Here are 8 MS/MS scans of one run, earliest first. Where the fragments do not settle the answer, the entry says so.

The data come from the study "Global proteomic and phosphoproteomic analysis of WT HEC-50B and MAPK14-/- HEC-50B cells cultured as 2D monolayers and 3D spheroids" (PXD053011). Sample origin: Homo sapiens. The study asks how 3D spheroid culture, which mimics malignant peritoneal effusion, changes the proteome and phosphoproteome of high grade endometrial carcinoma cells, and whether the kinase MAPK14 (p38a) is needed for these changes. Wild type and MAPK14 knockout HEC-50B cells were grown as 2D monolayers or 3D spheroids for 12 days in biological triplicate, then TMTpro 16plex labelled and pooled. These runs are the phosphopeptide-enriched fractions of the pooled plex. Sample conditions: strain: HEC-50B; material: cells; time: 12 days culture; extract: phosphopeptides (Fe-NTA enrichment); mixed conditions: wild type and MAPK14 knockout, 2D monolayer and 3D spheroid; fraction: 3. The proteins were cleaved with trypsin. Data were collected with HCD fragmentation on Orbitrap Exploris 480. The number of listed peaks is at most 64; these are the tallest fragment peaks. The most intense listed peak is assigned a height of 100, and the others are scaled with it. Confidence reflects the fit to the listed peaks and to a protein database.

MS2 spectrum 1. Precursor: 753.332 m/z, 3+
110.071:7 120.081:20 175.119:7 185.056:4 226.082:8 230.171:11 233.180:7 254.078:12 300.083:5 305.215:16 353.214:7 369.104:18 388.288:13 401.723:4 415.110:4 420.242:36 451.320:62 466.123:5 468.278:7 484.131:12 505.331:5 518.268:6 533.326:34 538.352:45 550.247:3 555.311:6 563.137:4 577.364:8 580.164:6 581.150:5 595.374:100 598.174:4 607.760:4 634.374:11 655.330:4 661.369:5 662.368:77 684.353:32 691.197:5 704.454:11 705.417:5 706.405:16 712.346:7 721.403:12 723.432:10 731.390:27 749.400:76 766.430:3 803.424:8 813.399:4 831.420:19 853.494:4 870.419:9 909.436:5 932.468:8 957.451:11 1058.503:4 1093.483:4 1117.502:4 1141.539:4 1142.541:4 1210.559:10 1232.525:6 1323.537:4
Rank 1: [TMTpro]-YSEFTS[Phospho]TTSGTGHNQTR [about even]; [TMTpro]-YSEFTST[Phospho]TSGTGHNQTR [less likely]
The peaks do not settle the modification site.
Peak identities for the leading candidate:
110.071 7 Imm-H
120.081 20 Imm-F
175.119 7 y1
185.056 4 none
226.082 8 none
230.171 11 none
233.180 7 none
254.078 12 none
300.083 5 none
305.215 16 intact tag
353.214 7 none
369.104 18 none
388.288 13 none
401.723 4 none
415.110 4 none
420.242 36 none
451.320 62 none
466.123 5 none
468.278 7 b1
484.131 12 none
505.331 5 none
518.268 6 y4
533.326 34 none
538.352 45 none
550.247 3 none
555.311 6 b2
563.137 4 none
577.364 8 none
580.164 6 none
581.150 5 none
595.374 100 none
598.174 4 none
607.760 4 none
634.374 11 none
655.330 4 y5
661.369 5 none
662.368 77 none
684.353 32 b3
691.197 5 none
704.454 11 none
705.417 5 none
706.405 16 none
712.346 7 y6
721.403 12 none
723.432 10 none
731.390 27 none
749.400 76 none
766.430 3 none
803.424 8 a4
813.399 4 y7
831.420 19 b4
853.494 4 none
870.419 9 y8
909.436 5 none
932.468 8 b5
957.451 11 y9
1058.503 4 y10
1093.483 4 none
1117.502 4 none
1141.539 4 y11-H2O
1142.541 4 y11-H2O isotope
1210.559 10 none
1232.525 6 none
1323.537 4 none

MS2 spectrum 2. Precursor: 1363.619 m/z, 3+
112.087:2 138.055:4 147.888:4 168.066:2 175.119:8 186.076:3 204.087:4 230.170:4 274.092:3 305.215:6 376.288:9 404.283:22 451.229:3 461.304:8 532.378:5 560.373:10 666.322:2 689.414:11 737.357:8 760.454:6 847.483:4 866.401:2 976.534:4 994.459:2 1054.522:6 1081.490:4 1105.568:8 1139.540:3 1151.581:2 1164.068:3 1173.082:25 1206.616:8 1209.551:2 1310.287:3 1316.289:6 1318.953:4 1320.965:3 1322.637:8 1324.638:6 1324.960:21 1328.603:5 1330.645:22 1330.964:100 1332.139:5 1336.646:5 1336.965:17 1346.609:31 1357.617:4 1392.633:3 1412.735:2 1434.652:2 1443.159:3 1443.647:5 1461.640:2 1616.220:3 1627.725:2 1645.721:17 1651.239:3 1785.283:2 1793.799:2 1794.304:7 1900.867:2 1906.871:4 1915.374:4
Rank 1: [TMTpro]-VGVEASEETPQTSSSSARPGT[Phospho]PSDHQSQEASQFER isolated at M+1 [more likely than not]
Peak identities:
112.087 2 Imm-R-NH3
138.055 4 none
147.888 4 none
168.066 2 none
175.119 8 y1
186.076 3 none
204.087 4 none
230.170 4 none
274.092 3 none
305.215 6 intact tag
376.288 9 a1
404.283 22 b1
451.229 3 y3
461.304 8 b2
532.378 5 a3
560.373 10 b3
666.322 2 y5
689.414 11 b4
737.357 8 y6
760.454 6 b5
847.483 4 b6
866.401 2 y7
976.534 4 b7
994.459 2 y8
1054.522 6 b18++
1081.490 4 y9
1105.568 8 b8
1139.540 3 none
1151.581 2 none
1164.068 3 none
1173.082 25 b21-H3PO4++
1206.616 8 b9
1209.551 2 y10
1310.287 3 none
1316.289 6 none
1318.953 4 none
1320.965 3 none
1322.637 8 b24-H3PO4++
1324.638 6 none
1324.960 21 none
1328.603 5 y11-H2O
1330.645 22 none
1330.964 100 none
1332.139 5 none
1336.646 5 none
1336.965 17 none
1346.609 31 y11
1357.617 4 precursor-NH3+++
1392.633 3 y26-H3PO4++
1412.735 2 none
1434.652 2 none
1443.159 3 y27-H3PO4++
1443.647 5 none
1461.640 2 y12
1616.220 3 none
1627.725 2 none
1645.721 17 y14
1651.239 3 y31-H3PO4++
1785.283 2 none
1793.799 2 y34-H3PO4++
1794.304 7 y34-H3PO4++ isotope
1900.867 2 none
1906.871 4 none
1915.374 4 none

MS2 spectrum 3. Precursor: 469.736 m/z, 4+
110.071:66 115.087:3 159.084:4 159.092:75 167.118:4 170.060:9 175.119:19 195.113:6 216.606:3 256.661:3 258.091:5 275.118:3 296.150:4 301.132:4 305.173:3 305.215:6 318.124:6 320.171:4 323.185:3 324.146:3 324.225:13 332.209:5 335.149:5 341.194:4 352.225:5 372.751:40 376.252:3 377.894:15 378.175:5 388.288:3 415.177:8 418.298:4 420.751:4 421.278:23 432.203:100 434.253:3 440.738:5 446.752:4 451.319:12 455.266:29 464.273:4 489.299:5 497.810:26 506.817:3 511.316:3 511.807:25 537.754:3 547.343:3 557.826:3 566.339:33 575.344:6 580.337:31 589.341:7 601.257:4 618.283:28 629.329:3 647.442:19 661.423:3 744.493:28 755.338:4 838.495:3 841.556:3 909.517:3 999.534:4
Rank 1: [TMTpro]-IERHS[Phospho]IHWPC[Carbamidomethyl]R isolated at M+1 [almost certain]
Peak identities:
110.071 66 Imm-H
115.087 3 none
159.084 4 none
159.092 75 Imm-W
167.118 4 none
170.060 9 none
175.119 19 y1
195.113 6 none
216.606 3 y3++
256.661 3 none
258.091 5 internal PC[Carbamidomethyl]
275.118 3 none
296.150 4 internal HW-CO
301.132 4 y4-NH3++
305.173 3 none
305.215 6 intact tag
318.124 6 y2-NH3
320.171 4 none
323.185 3 none
324.146 3 internal HW
324.225 13 none
332.209 5 none
335.149 5 y2
341.194 4 none
352.225 5 b3++
372.751 40 none
376.252 3 none
377.894 15 none
378.175 5 y5++
388.288 3 none
415.177 8 y3-NH3
418.298 4 b1
420.751 4 b4++
421.278 23 none
432.203 100 y3
434.253 3 none
440.738 5 none
446.752 4 none
451.319 12 none
455.266 29 b5-H3PO4++
464.273 4 none
489.299 5 none
497.810 26 none
506.817 3 none
511.316 3 none
511.807 25 b6-H3PO4++
537.754 3 y8-H3PO4++
547.343 3 b2
557.826 3 none
566.339 33 none
575.344 6 none
580.337 31 b7-H3PO4++
589.341 7 none
601.257 4 y4-NH3
618.283 28 y4
629.329 3 b7++
647.442 19 none
661.423 3 none
744.493 28 none
755.338 4 y5
838.495 3 none
841.556 3 none
909.517 3 b5-H3PO4
999.534 4 none

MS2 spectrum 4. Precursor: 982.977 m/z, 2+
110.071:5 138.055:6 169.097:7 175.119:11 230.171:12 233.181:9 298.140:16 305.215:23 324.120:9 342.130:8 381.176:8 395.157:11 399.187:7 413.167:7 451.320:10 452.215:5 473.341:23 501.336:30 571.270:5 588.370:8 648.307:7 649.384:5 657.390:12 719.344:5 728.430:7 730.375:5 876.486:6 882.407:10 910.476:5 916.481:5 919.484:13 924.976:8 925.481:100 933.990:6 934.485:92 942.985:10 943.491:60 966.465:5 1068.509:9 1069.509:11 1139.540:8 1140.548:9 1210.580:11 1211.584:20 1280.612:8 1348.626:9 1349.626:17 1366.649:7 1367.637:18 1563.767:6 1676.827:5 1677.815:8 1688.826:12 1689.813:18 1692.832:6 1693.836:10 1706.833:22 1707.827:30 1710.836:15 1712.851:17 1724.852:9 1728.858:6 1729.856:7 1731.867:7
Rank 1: [TMTpro]-PVSS[Phospho]AASVYAGAGGSGSR [almost certain]
Peak identities:
110.071 5 none
138.055 6 none
169.097 7 none
175.119 11 y1
230.171 12 none
233.181 9 none
298.140 16 none
305.215 23 intact tag
324.120 9 none
342.130 8 none
381.176 8 none
395.157 11 none
399.187 7 none
413.167 7 none
451.320 10 none
452.215 5 none
473.341 23 a2
501.336 30 b2
571.270 5 none
588.370 8 b3
648.307 7 y8
649.384 5 none
657.390 12 b4-H3PO4
719.344 5 y9
728.430 7 b5-H3PO4
730.375 5 none
876.486 6 none
882.407 10 y10
910.476 5 none
916.481 5 none
919.484 13 none
924.976 8 none
925.481 100 none
933.990 6 precursor-H3PO4++
934.485 92 none
942.985 10 none
943.491 60 none
966.465 5 b7-H2O
1068.509 9 y12
1069.509 11 y12 isotope
1139.540 8 y13
1140.548 9 y13 isotope
1210.580 11 y14
1211.584 20 none
1280.612 8 none
1348.626 9 none
1349.626 17 none
1366.649 7 none
1367.637 18 none
1563.767 6 none
1676.827 5 none
1677.815 8 none
1688.826 12 none
1689.813 18 none
1692.832 6 none
1693.836 10 none
1706.833 22 none
1707.827 30 none
1710.836 15 none
1712.851 17 none
1724.852 9 none
1728.858 6 none
1729.856 7 none
1731.867 7 none

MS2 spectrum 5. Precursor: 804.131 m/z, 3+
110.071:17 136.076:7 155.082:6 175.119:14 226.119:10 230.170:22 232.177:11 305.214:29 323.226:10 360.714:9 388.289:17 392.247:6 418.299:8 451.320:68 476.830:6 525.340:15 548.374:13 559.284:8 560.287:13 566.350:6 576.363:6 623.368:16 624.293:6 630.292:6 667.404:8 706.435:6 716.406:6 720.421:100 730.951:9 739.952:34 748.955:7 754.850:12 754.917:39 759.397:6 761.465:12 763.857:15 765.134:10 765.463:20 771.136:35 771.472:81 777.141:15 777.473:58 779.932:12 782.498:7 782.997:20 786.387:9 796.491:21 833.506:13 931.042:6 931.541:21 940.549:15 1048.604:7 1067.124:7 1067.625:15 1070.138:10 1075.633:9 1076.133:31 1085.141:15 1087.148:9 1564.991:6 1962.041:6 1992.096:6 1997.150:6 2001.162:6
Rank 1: [TMTpro]-K[TMTpro]RSS[Phospho]TLSQLPGDK[TMTpro] isolated at M+1 [more likely than not]; [TMTpro]-K[TMTpro]RS[Phospho]STLSQLPGDK[TMTpro] isolated at M+1 [less likely]
The peaks do not settle the modification site.
Peak identities for the leading candidate:
110.071 17 none
136.076 7 none
155.082 6 none
175.119 14 none
226.119 10 none
230.170 22 none
232.177 11 none
305.214 29 intact tag
323.226 10 none
360.714 9 y4++
388.289 17 none
392.247 6 none
418.299 8 none
451.320 68 y1
476.830 6 none
525.340 15 b4-H3PO4++
548.374 13 none
559.284 8 none
560.287 13 none
566.350 6 y2
576.363 6 none
623.368 16 y3
624.293 6 none
630.292 6 none
667.404 8 none
706.435 6 none
716.406 6 none
720.421 100 y4
730.951 9 none
739.952 34 b8-H3PO4++
748.955 7 none
754.850 12 none
754.917 39 none
759.397 6 none
761.465 12 none
763.857 15 none
765.134 10 none
765.463 20 none
771.136 35 precursor-H3PO4+++
771.472 81 precursor-H3PO4+++ isotope
777.141 15 none
777.473 58 none
779.932 12 b8-H2O++
782.498 7 none
782.997 20 none
786.387 9 none
796.491 21 b9-H3PO4++
833.506 13 y5
931.042 6 b12-H3PO4++
931.541 21 b12-H3PO4++ isotope
940.549 15 none
1048.604 7 y7
1067.124 7 none
1067.625 15 none
1070.138 10 none
1075.633 9 none
1076.133 31 none
1085.141 15 none
1087.148 9 none
1564.991 6 none
1962.041 6 none
1992.096 6 none
1997.150 6 none
2001.162 6 none

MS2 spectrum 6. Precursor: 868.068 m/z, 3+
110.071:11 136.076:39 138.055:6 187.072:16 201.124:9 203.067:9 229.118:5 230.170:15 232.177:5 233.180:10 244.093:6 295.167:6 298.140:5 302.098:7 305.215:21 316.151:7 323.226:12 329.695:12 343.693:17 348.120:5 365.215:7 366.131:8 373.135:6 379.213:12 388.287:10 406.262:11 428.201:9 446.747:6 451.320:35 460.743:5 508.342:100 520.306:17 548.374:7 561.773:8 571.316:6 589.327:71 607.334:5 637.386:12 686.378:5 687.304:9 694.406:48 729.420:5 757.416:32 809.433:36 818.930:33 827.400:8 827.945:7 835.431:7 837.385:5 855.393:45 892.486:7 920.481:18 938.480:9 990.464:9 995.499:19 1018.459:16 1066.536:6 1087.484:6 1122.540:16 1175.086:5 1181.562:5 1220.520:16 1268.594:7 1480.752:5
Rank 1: [TMTpro]-TNS[Phospho]PAYSDISDAGEDGEGK[TMTpro] isolated at M+1 [almost certain]
Peak identities:
110.071 11 none
136.076 39 Imm-Y
138.055 6 none
187.072 16 internal DA
201.124 9 internal IS
203.067 9 internal SD
229.118 5 internal DI
230.170 15 none
232.177 5 none
233.180 10 none
244.093 6 internal DAG
295.167 6 none
298.140 5 internal SDI-H2O
302.098 7 internal GED
305.215 21 intact tag
316.151 7 internal SDI
323.226 12 none
329.695 12 none
343.693 17 none
348.120 5 internal YSD-H2O
365.215 7 none
366.131 8 internal YSD
373.135 6 internal DAGE
379.213 12 none
388.287 10 none
406.262 11 b1
428.201 9 none
446.747 6 none
451.320 35 y1
460.743 5 none
508.342 100 y2
520.306 17 b2
548.374 7 none
561.773 8 none
571.316 6 none
589.327 71 b3-H3PO4
607.334 5 none
637.386 12 y3
686.378 5 b4-H3PO4
687.304 9 b3
694.406 48 y4
729.420 5 none
757.416 32 b5-H3PO4
809.433 36 y5
818.930 33 none
827.400 8 a5
827.945 7 none
835.431 7 none
837.385 5 b5-H2O
855.393 45 b5
892.486 7 none
920.481 18 b6-H3PO4
938.480 9 y6
990.464 9 a6
995.499 19 y7
1018.459 16 b6
1066.536 6 y8
1087.484 6 b7-H2O
1122.540 16 b8-H3PO4
1175.086 5 none
1181.562 5 y9
1220.520 16 b8
1268.594 7 y10
1480.752 5 none

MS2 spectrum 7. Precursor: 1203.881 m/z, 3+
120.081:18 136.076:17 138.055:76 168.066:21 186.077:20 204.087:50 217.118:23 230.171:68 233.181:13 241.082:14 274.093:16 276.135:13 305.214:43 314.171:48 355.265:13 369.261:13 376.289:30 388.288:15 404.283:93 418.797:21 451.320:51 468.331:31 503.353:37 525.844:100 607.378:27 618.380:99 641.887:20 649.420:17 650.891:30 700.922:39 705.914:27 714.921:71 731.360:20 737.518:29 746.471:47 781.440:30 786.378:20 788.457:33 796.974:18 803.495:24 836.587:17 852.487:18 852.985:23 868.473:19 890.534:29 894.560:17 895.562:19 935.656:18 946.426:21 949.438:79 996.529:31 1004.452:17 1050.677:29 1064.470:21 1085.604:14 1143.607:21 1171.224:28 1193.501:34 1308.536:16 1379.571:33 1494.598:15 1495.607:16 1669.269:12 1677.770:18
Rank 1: [TMTpro]-VVDYSQFQESDDADEDY[Phospho]GRDSGPPTK[TMTpro] isolated at M+1 [highly likely]; [TMTpro]-VVDYSQFQESDDADEDYGRDS[Phospho]GPPTK[TMTpro] isolated at M+1 [less likely]
The peaks do not settle the modification site.
Peak identities for the leading candidate:
120.081 18 Imm-F
136.076 17 Imm-Y
138.055 76 none
168.066 21 none
186.077 20 none
204.087 50 none
217.118 23 none
230.171 68 none
233.181 13 none
241.082 14 none
274.093 16 none
276.135 13 none
305.214 43 intact tag
314.171 48 none
355.265 13 none
369.261 13 none
376.289 30 a1
388.288 15 none
404.283 93 b1
418.797 21 none
451.320 51 y1
468.331 31 none
503.353 37 b2
525.844 100 none
607.378 27 none
618.380 99 b3
641.887 20 none
649.420 17 y3
650.891 30 none
700.922 39 none
705.914 27 none
714.921 71 none
731.360 20 y10++
737.518 29 none
746.471 47 y4
781.440 30 b4
786.378 20 none
788.457 33 none
796.974 18 none
803.495 24 y5
836.587 17 none
852.487 18 none
852.985 23 none
868.473 19 b5
890.534 29 y6
894.560 17 none
895.562 19 none
935.656 18 none
946.426 21 y14++
949.438 79 none
996.529 31 b6
1004.452 17 none
1050.677 29 none
1064.470 21 none
1085.604 14 none
1143.607 21 b7
1171.224 28 none
1193.501 34 none
1308.536 16 none
1379.571 33 none
1494.598 15 none
1495.607 16 none
1669.269 12 none
1677.770 18 none

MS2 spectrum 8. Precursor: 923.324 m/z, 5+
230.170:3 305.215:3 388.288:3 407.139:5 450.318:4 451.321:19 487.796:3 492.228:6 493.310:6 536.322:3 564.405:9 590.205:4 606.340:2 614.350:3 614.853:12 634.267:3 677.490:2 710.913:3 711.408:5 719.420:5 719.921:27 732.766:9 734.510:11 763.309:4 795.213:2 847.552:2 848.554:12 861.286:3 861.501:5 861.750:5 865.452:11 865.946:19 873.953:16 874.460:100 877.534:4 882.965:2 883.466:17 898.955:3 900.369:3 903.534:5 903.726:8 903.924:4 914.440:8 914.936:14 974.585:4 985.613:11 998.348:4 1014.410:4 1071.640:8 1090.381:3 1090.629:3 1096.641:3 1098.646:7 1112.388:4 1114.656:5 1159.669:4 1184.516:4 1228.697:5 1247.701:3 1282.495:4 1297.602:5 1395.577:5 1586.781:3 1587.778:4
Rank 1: [TMTpro]-K[TMTpro]QQQLEEEAAK[TMTpro]PPEPEK[TMTpro]PVS[Phospho]PPPIESK[TMTpro] isolated at M+1 [about even]
Peak identities:
230.170 3 none
305.215 3 intact tag
388.288 3 none
407.139 5 none
450.318 4 none
451.321 19 y1
487.796 3 y6++
492.228 6 none
493.310 6 none
536.322 3 y7++
564.405 9 none
590.205 4 none
606.340 2 none
614.350 3 none
614.853 12 none
634.267 3 none
677.490 2 none
710.913 3 none
711.408 5 none
719.420 5 none
719.921 27 none
732.766 9 b11+++
734.510 11 none
763.309 4 none
795.213 2 none
847.552 2 none
848.554 12 b2-NH3
861.286 3 none
861.501 5 none
861.750 5 none
865.452 11 none
865.946 19 none
873.953 16 none
874.460 100 none
877.534 4 y5
882.965 2 none
883.466 17 none
898.955 3 none
900.369 3 none
903.534 5 precursor-H3PO4^5
903.726 8 none
903.924 4 none
914.440 8 none
914.936 14 none
974.585 4 y6
985.613 11 none
998.348 4 none
1014.410 4 none
1071.640 8 y7
1090.381 3 none
1090.629 3 none
1096.641 3 none
1098.646 7 b11++
1112.388 4 none
1114.656 5 none
1159.669 4 y16-H3PO4++
1184.516 4 none
1228.697 5 none
1247.701 3 none
1282.495 4 none
1297.602 5 none
1395.577 5 none
1586.781 3 none
1587.778 4 none